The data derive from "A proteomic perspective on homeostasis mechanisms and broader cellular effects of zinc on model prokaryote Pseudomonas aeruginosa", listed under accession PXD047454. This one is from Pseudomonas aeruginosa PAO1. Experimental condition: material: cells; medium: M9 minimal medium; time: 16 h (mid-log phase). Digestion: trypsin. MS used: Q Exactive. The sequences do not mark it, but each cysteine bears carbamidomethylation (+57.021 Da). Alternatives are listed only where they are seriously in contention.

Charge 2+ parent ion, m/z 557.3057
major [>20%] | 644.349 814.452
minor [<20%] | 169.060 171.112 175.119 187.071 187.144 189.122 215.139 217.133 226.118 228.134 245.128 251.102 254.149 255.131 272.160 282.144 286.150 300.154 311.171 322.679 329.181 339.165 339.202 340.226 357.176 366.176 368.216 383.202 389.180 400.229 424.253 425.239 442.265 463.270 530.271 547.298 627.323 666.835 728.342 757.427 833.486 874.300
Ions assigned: y1 +R 175.119, y3 +PQ 400.229, y4 +F 547.298, y5 +P 644.349, y5^2 322.679, y6 +I 757.427, y7 +G 814.452, b2 +EG 187.071, b3 +I 300.154, b4 +G 357.176, y2-NH3 286.150, y3-NH3 383.202, y4-NH3 530.271, y5-NH3 627.323, b2-H2O 169.060, b3-H2O 282.144, b4-H2O 339.165, a3 272.160, a4 329.181, int(GI) 171.112, int(PF-CO) 217.133, int(PQ) 226.118, int(GIG) 228.134, int(PF) 245.128
Peptide: EGIGIPFPQR (99%)
PTMs: none
Explained intensity: 82%
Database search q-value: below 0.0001
From protein: Small-conductance mechanosensitive channel (PA4394, Q9HW12)
Position in protein: 258-267
Organism: Pseudomonas aeruginosa
Precursor neutral mass: 1112.597 Da